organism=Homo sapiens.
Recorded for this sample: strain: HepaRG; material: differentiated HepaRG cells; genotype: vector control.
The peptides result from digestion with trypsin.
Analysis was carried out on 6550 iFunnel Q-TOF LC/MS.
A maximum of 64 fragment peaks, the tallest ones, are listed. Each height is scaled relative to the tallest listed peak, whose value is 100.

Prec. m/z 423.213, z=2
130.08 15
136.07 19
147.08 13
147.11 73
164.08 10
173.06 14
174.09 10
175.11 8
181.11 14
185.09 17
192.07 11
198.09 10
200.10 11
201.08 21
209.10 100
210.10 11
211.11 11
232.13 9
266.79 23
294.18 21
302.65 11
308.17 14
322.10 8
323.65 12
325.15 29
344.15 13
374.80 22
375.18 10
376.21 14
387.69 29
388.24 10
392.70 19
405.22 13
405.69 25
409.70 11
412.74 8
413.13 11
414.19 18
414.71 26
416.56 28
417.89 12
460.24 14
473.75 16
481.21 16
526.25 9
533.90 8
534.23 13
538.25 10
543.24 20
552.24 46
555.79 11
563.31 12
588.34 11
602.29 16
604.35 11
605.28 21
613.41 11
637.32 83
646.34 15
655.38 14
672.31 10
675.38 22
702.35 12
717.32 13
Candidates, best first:
#1 AHVDEFK [99%]
Mods: none
Calculated monoisotopic mass: 844.4079 Da
Bond coverage: 5 of 6
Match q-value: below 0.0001
From protein: UTP--glucose-1-phosphate uridylyltransferase (UGP2, Q16851)
Taxon: Homo sapiens
Observed mass: 844.411 Da
Labelled peaks: {"y1-NH3": 130.08, "y1": 147.11, "a2": 181.11, "b2": 209.10, "y2": 294.18, "b3": 308.17, "y6++": 387.69, "b5-H2O": 534.23, "y4": 538.25, "b5": 552.24, "y5": 637.32}